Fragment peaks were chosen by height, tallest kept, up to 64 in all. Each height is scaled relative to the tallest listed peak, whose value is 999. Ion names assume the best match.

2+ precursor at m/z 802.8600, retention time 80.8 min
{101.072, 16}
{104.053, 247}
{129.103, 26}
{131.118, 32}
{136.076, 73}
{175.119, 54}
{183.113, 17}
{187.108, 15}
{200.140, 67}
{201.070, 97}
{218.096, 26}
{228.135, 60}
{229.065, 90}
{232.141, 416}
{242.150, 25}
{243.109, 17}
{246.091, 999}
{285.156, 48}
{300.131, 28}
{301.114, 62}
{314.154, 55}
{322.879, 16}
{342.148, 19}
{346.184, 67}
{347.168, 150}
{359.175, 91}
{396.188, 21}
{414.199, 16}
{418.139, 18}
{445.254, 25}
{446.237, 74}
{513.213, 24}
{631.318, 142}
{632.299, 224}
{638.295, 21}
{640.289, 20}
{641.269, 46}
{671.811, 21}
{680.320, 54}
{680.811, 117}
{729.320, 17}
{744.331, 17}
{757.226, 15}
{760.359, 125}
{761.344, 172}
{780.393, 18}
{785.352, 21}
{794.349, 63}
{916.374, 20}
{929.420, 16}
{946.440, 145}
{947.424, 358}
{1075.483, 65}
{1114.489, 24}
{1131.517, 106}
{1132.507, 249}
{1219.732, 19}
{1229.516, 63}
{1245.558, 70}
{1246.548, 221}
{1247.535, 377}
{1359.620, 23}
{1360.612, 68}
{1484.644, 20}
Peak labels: 175.119 y1, 232.141 y2, 347.168 y3, 446.237 y4, 632.299 y6, 761.344 y7, 947.424 y8, 1075.483 y9, 1132.507 y10, 1246.548 y11, 1359.620 y12, 680.320 y12++, 246.091 b2, 359.175 b3, 929.420 y8-H2O, 1114.489 y10-H2O, 1229.516 y11-NH3, 671.811 y12-NH3++, 229.065 b2-NH3, 342.148 b3-NH3, 513.213 b5-NH3, 640.289 b6-H2O, 641.269 b6-NH3, 218.096 a2, 794.349 parent-NH3++, 200.140 NI-CO internal, 228.135 NI internal, 285.156 ING internal, 300.131 NGQ internal, 101.072 imm Q, 104.053 imm M
Matches:
1. MNINGQWEGEVN(deam)GR (0.99)
Modified residues: deamidation on N12
Calculated mass: 1603.7049 Da
From protein: Crk-like protein (CRKL, P46109)
Protein's organism: Homo sapiens
Neutral mass: 1603.705 Da
Stretches of unproven order: M1-N2, G9-E10

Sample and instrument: Organism: Homo sapiens. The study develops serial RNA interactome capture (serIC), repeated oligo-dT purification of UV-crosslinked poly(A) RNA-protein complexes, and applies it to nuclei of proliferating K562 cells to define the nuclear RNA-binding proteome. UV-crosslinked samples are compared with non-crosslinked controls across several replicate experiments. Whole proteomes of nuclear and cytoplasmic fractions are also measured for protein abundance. Recorded for this sample: strain: K562; material: cytoplasmic fraction; extract: total protein; method: nanoLC-MS/MS Q Exactive Plus, data-dependent. Enzyme used for proteolysis: trypsin. The data were collected using HCD fragmentation.